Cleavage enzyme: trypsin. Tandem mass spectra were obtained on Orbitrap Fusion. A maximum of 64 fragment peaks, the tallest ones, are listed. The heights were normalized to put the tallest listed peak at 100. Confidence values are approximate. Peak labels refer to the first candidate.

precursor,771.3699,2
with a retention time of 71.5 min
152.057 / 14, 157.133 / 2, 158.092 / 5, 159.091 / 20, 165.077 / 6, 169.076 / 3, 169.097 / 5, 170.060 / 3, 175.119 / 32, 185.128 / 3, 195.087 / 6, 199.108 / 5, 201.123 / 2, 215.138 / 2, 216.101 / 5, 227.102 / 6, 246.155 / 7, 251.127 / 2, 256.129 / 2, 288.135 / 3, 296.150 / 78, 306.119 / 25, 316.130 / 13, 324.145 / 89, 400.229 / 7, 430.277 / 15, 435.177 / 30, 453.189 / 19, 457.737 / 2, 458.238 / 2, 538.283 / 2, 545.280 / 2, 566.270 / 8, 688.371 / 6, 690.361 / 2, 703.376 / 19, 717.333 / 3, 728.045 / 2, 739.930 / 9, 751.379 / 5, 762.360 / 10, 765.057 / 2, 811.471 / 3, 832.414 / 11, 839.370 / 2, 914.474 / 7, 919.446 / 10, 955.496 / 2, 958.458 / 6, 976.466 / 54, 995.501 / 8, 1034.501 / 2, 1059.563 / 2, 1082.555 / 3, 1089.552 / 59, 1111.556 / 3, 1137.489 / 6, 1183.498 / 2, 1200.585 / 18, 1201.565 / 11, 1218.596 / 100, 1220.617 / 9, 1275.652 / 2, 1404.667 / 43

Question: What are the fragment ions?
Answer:
- 175.12: y1
- 246.16: y2
- 430.28: y4
- 703.38: y7
- 832.41: y8
- 919.45: y9
- 976.47: y10
- 1089.55: y11
- 545.28: y11++
- 1218.60: y12
- 1404.67: y13
- 324.15: b2
- 453.19: b3
- 566.27: b4
- 839.37: b7
- 1183.50: b11
- 158.09: y1-NH3
- 958.46: y10-H2O
- 1200.59: y12-H2O
- 1201.57: y12-NH3
- 435.18: b3-H2O
- 296.15: a2
- 762.36: precursor-H2O++
- 157.13: internal AL-CO
- 185.13: internal AL
- 288.14: internal WE-CO
- 316.13: internal WE
- 159.09: immonium W

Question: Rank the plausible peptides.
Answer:
1. HWELGSEGSEALAR (confident, 99%)

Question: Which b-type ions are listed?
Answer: b2, b3, b4, b7 and b11.